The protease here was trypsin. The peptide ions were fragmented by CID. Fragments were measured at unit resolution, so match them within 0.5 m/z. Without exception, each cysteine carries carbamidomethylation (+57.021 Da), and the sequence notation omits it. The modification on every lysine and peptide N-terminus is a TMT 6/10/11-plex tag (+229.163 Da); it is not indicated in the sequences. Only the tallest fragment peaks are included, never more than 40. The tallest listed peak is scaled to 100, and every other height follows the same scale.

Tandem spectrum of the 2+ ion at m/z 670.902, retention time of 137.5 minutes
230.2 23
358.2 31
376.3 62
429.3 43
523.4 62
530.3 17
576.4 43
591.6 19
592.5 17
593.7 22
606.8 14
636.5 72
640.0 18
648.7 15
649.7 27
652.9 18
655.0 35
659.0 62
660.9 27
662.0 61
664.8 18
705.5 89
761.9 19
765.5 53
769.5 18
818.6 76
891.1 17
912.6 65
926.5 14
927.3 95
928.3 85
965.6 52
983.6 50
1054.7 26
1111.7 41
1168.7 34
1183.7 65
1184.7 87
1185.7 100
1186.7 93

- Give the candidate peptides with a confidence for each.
  GAAFEIFK - 0.99

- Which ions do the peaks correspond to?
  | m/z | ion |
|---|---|
| 376.3 | y1 |
| 523.4 | y2 |
| 636.5 | y3 |
| 765.5 | y4 |
| 912.6 | y5 |
| 983.6 | y6 |
| 1054.7 | y7 |
| 358.2 | b2 |
| 429.3 | b3 |
| 576.4 | b4 |
| 705.5 | b5 |
| 818.6 | b6 |
| 965.6 | b7 |
| 662.0 | prec-18^2 |